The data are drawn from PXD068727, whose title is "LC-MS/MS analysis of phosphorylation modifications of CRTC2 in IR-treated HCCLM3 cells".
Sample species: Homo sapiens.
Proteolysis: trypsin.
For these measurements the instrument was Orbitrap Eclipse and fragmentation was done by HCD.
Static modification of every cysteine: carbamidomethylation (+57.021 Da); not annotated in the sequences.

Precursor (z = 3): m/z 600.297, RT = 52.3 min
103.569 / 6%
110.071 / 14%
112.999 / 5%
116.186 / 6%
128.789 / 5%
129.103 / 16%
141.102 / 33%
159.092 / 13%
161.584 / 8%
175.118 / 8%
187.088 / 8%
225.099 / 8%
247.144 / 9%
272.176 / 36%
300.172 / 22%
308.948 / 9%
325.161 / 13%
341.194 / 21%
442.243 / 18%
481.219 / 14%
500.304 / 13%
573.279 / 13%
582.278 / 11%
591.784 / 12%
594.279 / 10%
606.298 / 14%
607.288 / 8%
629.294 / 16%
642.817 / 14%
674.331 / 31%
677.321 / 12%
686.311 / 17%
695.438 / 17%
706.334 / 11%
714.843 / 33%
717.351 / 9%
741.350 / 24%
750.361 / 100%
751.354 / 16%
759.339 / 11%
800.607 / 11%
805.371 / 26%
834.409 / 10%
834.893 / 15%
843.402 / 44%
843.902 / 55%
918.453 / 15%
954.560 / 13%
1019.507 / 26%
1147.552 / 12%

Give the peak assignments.
y3 341.194; y4 442.243; y5 573.279; y6 674.331; y7 805.371; y8 918.453; y9 1019.507; y10 1147.552; y11 2+ 642.817; y13 2+ 714.843; y14 2+ 750.361; y15 2+ 843.402; b2 300.172; y1-H2O 129.103; y13-NH3 2+ 706.334; y14-H2O 2+ 741.350; y15-NH3 2+ 834.893; a2 272.176; H immonium 110.071; W immonium 159.092; y15 2+ iso1 843.902

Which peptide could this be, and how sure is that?
IWASGHQTLMTMTHGK 0.99

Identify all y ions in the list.
y3, y4, y5, y6, y7, y8, y9, y10, y11, y13, y14 and y15.

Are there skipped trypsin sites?
It has none.

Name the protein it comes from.
Transmembrane protein 164 (TMEM164, Q5U3C3), residues 254 to 269.